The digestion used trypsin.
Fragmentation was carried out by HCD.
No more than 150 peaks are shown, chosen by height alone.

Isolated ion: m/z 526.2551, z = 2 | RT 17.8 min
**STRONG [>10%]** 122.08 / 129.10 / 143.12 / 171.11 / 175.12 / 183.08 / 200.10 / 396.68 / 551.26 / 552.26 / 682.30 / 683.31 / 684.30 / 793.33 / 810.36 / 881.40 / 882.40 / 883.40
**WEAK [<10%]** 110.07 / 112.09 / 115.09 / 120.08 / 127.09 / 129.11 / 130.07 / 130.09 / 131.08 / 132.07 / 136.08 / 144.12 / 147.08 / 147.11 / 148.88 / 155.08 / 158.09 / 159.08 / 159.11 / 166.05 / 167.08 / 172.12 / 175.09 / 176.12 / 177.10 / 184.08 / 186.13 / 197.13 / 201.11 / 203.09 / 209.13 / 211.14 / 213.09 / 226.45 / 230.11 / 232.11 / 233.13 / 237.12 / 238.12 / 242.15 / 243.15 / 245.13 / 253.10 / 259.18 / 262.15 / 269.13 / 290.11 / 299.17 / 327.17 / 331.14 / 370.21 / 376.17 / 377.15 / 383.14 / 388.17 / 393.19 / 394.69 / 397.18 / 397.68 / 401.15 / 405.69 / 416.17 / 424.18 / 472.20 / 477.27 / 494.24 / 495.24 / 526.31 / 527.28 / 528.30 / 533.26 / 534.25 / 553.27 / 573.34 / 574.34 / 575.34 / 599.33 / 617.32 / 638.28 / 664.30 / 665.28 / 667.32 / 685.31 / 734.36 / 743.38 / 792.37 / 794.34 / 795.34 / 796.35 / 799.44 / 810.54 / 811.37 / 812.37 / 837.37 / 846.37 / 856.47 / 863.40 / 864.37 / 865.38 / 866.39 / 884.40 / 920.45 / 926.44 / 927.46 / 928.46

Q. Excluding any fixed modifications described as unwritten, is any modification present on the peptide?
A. No, none.

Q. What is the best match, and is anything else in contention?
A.
1. AVAQMGTMSR: 0.99

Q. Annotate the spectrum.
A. 112.09 imm R-NH3, 129.11 imm R, 131.08 int GT-CO, 143.12 a2+, 144.12 a2+ 13C, 158.09 y1-NH3+, 159.08 int GT, 171.11 b2+, 172.12 b2+ 13C, 175.12 y1+, 176.12 y1+ 13C, 200.10 int AQ, 201.11 int AQ 13C, 242.15 b3+, 243.15 b3+ 13C, 245.13 y2-NH3+, 262.15 y2+, 299.17 int VAQ, 331.14 int AQM, 370.21 b4+, 376.17 y3-NH3+, 377.15 int GTMS, 388.17 int AQMG, 393.19 y3+, 396.68 y7-H2O++, 397.18 y7-H2O++ 13C, 397.68 y7-H2O++ 13C2, 405.69 y7++, 494.24 y4+, 495.24 y4+ 13C, 533.26 y5-H2O+, 551.26 y5+, 552.26 y5+ 13C, 553.27 y5+ 13C2, 664.30 y6-H2O+, 665.28 y6-NH3+, 682.30 y6+, 683.31 y6+ 13C, 793.33 y7-NH3+, 794.34 y7-NH3+ 13C, 795.34 y7-NH3+ 13C2, 810.36 y7+, 811.37 y7+ 13C, 812.37 y7+ 13C2, 863.40 y8-H2O+, 864.37 y8-NH3+, 865.38 y8-NH3+ 13C, 866.39 y8-NH3+ 13C2, 881.40 y8+, 882.40 y8+ 13C

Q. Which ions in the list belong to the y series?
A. y1, y2, y3, y4, y5, y6, y7 and y8.

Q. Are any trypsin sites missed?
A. Zero.